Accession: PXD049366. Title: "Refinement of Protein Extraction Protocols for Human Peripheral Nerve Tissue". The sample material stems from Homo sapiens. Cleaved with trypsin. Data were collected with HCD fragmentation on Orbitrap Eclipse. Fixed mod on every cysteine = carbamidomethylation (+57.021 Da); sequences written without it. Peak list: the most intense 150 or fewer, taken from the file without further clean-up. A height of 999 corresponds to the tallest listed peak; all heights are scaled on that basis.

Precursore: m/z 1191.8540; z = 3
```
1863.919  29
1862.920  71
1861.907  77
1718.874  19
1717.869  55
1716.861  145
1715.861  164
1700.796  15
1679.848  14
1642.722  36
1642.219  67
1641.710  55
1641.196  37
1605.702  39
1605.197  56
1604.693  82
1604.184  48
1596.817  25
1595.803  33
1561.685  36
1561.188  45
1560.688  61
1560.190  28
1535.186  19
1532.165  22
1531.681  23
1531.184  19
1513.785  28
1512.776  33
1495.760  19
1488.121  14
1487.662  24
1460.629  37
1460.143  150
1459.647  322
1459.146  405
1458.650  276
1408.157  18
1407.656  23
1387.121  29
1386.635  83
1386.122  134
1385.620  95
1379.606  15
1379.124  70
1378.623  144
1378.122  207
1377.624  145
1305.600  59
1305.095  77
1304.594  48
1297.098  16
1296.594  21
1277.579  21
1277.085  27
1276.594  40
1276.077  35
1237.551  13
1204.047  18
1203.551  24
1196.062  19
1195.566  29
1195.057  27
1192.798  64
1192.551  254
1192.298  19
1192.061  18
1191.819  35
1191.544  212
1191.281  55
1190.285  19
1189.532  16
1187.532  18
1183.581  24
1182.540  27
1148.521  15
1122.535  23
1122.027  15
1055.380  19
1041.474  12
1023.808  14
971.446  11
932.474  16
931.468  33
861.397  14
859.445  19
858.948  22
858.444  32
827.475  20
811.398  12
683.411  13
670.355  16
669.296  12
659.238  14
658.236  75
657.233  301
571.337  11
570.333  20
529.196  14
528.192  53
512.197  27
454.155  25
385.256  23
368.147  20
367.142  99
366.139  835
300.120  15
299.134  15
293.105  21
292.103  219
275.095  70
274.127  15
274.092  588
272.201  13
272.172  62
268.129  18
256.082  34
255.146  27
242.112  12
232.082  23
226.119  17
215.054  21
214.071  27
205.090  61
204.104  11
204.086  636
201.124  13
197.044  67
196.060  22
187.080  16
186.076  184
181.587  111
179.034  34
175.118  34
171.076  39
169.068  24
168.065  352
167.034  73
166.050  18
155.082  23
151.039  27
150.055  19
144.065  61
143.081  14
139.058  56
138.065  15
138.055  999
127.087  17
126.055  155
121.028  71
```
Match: ITDIEN[+2059.7349]GSLANIPR isolated at M+1
Match confidence: 90%
Bond coverage: 6 of 13
Residues whose order the peaks leave open: I1-N6, G7-S8, A10-N11
Explained peaks:
138.055  HexNAc fragment oxonium
366.139  HexHexNAc oxonium
204.086  HexNAc oxonium
274.092  NeuAc-H2O oxonium
168.065  HexNAc-2H2O oxonium
657.233  HexHexNAcNeuAc oxonium
292.103  NeuAc oxonium
186.076  HexNAc-H2O oxonium
1715.861  Y1
1716.861  Y1 isotope
367.142  HexHexNAc oxonium isotope
1861.907  Y1+Fuc
658.236  HexHexNAcNeuAc oxonium isotope
1862.920  Y1+Fuc isotope
275.095  NeuAc-H2O oxonium isotope
272.172  y_2
205.090  HexNAc oxonium isotope
144.065  HexNAc fragment oxonium
139.058  HexNAc fragment oxonium isotope
1717.869  Y1 2nd isotope
528.192  Hex2HexNAc oxonium
175.118  y_1
931.468  Y1+Fuc^2+
1512.776  Y0
858.444  Y1^2+
1863.919  Y1+Fuc 2nd isotope
1513.785  Y0 isotope
512.197  HexHexNAcFuc oxonium
255.146  y_2-NH3
169.068  HexNAc-2H2O oxonium isotope
1122.535  Y4^2+ isotope
385.256  y_3
858.948  Y1^2+ isotope
293.105  NeuAc oxonium isotope
570.333  y_5
827.475  y_8
368.147  HexHexNAc oxonium 2nd isotope
1718.874  Y1 3rd isotope
859.445  Y1^2+ 2nd isotope
187.080  HexNAc-H2O oxonium isotope
1122.027  Y4^2+
529.196  Hex2HexNAc oxonium isotope
659.238  HexHexNAcNeuAc oxonium 2nd isotope
201.124  int SL
683.411  y_6
669.296  b_6-NH3
571.337  y_5 isotope